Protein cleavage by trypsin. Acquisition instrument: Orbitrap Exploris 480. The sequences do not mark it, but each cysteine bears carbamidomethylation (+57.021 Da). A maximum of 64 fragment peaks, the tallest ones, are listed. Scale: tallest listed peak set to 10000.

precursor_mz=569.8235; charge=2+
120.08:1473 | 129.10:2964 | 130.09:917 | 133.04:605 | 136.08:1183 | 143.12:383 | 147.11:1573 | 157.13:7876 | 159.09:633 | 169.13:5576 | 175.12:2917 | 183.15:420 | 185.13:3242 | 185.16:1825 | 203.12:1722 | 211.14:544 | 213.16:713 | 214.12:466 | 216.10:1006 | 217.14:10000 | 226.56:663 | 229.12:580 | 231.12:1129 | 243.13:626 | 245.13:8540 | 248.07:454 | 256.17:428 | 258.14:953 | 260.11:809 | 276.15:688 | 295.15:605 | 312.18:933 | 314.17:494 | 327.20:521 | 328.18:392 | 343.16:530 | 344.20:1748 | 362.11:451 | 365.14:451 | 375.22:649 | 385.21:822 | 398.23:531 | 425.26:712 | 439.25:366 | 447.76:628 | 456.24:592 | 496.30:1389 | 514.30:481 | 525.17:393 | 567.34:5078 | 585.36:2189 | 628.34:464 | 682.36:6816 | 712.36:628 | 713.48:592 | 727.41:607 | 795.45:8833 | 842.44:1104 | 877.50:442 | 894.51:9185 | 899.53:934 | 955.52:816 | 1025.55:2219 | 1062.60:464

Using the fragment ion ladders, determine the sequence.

The precursor has m/z 569.8235 and charge 2+, which gives a neutral mass of 1137.632 Da.

Here is the y series, read from the C-terminus and starting from water plus a proton (19.018):
y1 175.12: +156.10 = R
y2 312.18: +137.06 = H
y3 425.26: +113.08 = L/I
y4 496.30: +71.04 = A
y5 567.34: +71.04 = A
y6 682.36: +115.02 = D
y7 795.45: +113.09 = L/I
y8 894.51: +99.06 = V
y9 1025.55: +131.04 = M
Remainder from the last y ion to MH+: 113.09 = L/I

The b series is read from the N-terminus and starts from a proton (1.007):
b2 245.13: +244.12 = a gap that fits F + P, or L/I + M (order open)
b3 344.20: +99.07 = V

matched_peptide = IMVLDAAIHR; calculated_mass = 1137.633 Da. Telling L from I takes more than these masses.

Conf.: 0.99
Assignments:
| m/z | ion |
|---|---|
| 175.12 | y1 |
| 312.18 | y2 |
| 425.26 | y3 |
| 496.30 | y4 |
| 567.34 | y5 |
| 682.36 | y6 |
| 795.45 | y7 |
| 398.23 | y7 2+ |
| 894.51 | y8 |
| 447.76 | y8 2+ |
| 1025.55 | y9 |
| 245.13 | b2 |
| 344.20 | b3 |
| 295.15 | y2-NH3 |
| 877.50 | y8-NH3 |
| 439.25 | y8-NH3 2+ |
| 217.14 | a2 |
| 157.13 | internal-AI-CO |
| 185.13 | internal-AI |
| 185.16 | internal-VL-CO |
| 203.12 | internal-MV-CO |
| 213.16 | internal-VL |
| 229.12 | internal-LD |
| 231.12 | internal-MV |
| 256.17 | internal-AAI |
| 328.18 | internal-VLD |